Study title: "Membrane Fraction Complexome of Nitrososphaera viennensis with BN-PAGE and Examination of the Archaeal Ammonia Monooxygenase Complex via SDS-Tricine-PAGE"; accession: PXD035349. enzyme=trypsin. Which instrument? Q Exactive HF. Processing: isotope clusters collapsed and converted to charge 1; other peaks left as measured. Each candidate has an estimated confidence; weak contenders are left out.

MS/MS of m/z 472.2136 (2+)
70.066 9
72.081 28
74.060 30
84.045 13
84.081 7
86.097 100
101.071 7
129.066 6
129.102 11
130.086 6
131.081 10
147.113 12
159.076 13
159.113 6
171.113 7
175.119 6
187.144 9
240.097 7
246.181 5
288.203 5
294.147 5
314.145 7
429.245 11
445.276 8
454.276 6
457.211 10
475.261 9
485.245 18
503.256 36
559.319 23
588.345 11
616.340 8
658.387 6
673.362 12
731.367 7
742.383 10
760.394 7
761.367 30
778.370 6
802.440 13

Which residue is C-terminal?
Residue: lysine (K).

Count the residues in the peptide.
8 residues long.

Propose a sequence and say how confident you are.
1. TGDNVYM[+15.9949]K, 0.99

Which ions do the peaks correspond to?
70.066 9 unassigned
72.081 28 imm V
74.060 30 a1
84.045 13 unassigned
84.081 7 imm K-NH3
86.097 100 unassigned
101.071 7 unassigned
129.066 6 unassigned
129.102 11 y1-H2O
130.086 6 y1-NH3
131.081 10 a2
147.113 12 y1
159.076 13 b2
159.113 6 unassigned
171.113 7 unassigned
175.119 6 unassigned
187.144 9 unassigned
240.097 7 unassigned
246.181 5 unassigned
288.203 5 unassigned
294.147 5 y2
314.145 7 unassigned
429.245 11 unassigned
445.276 8 unassigned
454.276 6 unassigned
457.211 10 y3
475.261 9 unassigned
485.245 18 unassigned
503.256 36 unassigned
559.319 23 unassigned
588.345 11 unassigned
616.340 8 unassigned
658.387 6 unassigned
673.362 12 unassigned
731.367 7 unassigned
742.383 10 unassigned
760.394 7 unassigned
761.367 30 unassigned
778.370 6 y7-CH4SO
802.440 13 unassigned

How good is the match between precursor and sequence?
Compared with the calculated m/z (472.2131), the error amounts to +1.0 ppm.